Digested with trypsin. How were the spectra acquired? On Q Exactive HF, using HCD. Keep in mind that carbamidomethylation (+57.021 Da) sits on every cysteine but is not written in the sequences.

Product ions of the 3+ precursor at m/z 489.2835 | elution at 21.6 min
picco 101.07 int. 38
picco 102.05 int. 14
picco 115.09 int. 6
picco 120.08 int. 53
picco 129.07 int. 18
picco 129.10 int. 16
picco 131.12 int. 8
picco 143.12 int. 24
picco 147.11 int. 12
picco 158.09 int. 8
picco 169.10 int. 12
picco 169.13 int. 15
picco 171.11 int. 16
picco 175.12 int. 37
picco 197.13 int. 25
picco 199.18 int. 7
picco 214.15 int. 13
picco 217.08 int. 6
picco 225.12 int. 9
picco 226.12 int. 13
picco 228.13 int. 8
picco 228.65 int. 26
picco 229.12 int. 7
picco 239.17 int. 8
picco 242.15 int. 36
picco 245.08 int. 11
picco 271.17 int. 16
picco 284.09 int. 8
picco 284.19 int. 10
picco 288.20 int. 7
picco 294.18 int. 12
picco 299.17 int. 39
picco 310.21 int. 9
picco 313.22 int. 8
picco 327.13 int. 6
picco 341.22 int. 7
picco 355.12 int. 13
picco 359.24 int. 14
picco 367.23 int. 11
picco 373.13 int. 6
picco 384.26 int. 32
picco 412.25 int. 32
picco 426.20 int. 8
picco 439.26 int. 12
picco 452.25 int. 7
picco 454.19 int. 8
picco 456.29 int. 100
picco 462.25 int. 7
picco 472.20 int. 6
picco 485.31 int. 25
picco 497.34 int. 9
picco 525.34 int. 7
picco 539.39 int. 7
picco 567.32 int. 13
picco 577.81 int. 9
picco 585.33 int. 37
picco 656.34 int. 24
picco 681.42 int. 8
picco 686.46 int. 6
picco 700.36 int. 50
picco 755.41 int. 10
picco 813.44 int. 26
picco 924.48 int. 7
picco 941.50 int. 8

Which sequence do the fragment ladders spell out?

The precursor ion at m/z 489.2835 carries charge 3+, so its neutral mass is 1464.829 Da.

With water plus a proton (19.018) as the starting point, the y ladder from the C-terminus reads:
y1 175.12: +156.10 = R
y2 288.20: +113.08 = L/I
y3 359.24: +71.04 = A
y4 456.29: +97.05 = P
y5 585.33: +129.04 = E
y6 700.36: +115.03 = D
y7 813.44: +113.08 = L/I
y8 941.50: +128.06 = Q
Last y -> MH+ (whole peptide): 524.34 = a gap, not read here

Stepping through the b ions from the N-terminus, beginning from a proton (1.007):
b 129.07: +128.06 = a gap, perhaps Q, or A + G
b 242.15: +113.08 = L/I
b 299.17: +57.02 = G
b 412.25: +113.08 = L/I
b 525.34: +113.09 = L/I

These steps get as far as (128.06 Da)LGLLQLDEPALR, leaving the gaps open. Read L as L or I.

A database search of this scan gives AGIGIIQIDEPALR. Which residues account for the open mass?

Gap 128.06 -> AG (128.059)
Peptide mass: 1464.830 Da (calculated).

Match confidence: 99%
Fragment matches: 101.07 (a2), 102.05 (imm E), 129.07 (b2), 143.12 (int. GI-CO), 158.09 (y1-NH3), 169.10 (int. PA), 171.11 (int. GI), 175.12 (y1), 214.15 (a3), 217.08 (int. DE-CO), 228.13 (int. GIG), 228.65 (y4^2), 229.12 (int. ID), 242.15 (b3), 245.08 (int. DE), 271.17 (y2-NH3), 284.19 (int. IGI), 288.20 (y2), 299.17 (b4), 341.22 (int. GIGI), 359.24 (y3), 384.26 (a5), 412.25 (b5), 439.26 (y4-NH3), 456.29 (y4), 462.25 (y8-H2O^2), 497.34 (a6), 525.34 (b6), 567.32 (y5-H2O), 585.33 (y5), 700.36 (y6), 813.44 (y7), 924.48 (y8-NH3), 941.50 (y8)